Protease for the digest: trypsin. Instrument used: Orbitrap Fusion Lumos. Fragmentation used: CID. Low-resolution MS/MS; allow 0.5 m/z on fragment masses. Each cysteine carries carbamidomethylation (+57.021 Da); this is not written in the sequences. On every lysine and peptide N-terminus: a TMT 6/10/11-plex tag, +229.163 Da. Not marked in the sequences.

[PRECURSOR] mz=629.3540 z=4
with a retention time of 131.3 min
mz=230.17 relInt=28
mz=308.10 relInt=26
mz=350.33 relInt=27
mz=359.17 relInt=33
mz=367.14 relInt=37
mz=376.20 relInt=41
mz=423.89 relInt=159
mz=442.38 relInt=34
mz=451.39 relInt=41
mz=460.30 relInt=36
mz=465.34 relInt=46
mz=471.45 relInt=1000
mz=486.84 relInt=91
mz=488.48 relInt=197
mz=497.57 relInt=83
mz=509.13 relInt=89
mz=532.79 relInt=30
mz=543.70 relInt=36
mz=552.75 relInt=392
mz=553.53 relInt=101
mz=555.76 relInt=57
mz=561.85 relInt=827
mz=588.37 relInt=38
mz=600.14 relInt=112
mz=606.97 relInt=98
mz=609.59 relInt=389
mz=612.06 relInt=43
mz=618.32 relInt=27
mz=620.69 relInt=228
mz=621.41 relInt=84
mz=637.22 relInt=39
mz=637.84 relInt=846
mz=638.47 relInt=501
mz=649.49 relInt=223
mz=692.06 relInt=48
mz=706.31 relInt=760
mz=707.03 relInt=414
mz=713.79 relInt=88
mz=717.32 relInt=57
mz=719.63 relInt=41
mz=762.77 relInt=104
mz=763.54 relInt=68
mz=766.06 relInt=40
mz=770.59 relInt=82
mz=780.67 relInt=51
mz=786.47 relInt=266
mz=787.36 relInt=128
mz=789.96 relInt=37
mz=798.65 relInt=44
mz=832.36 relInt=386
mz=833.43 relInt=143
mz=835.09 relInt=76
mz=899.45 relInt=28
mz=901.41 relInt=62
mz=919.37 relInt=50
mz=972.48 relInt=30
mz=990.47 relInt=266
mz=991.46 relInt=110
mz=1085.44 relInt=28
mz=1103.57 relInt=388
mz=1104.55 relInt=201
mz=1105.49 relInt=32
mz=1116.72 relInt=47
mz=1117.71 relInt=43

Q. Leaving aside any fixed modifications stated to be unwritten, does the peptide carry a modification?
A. No, none to report.

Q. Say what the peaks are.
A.
y1: 376.20
y3 2+: 423.89
y4 2+: 488.48
y6 2+: 609.59
y7 2+: 637.84
y8 3+: 471.45
y9 2+: 762.77
y9 3+: 509.13
y10 2+: 798.65
y11 3+: 561.85
y12 2+: 899.45
y12 3+: 600.14
b3: 588.37
b4: 717.32
b5: 832.36
b6: 919.37
b7: 990.47
b8: 1103.57
b9 2+: 620.69
b10 2+: 649.49
b12 2+: 770.59
b13 2+: 835.09
b6-H2O: 901.41
b7-H2O: 972.48
b8 2+ or y5 2+: 552.75
y8 2+ or b11 2+: 706.31
b5 M+1: 833.43
b7 M+1: 991.46

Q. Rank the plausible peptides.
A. EQTEDSALHGIEELKK (0.99)

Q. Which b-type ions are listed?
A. b3, b4, b5, b6, b7, b8, b9, b10, b12 and b13.

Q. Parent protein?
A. Glucokinase regulatory protein (Gckr, Q07071), residues 150 to 165.

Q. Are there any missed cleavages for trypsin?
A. The count is 1, after K15.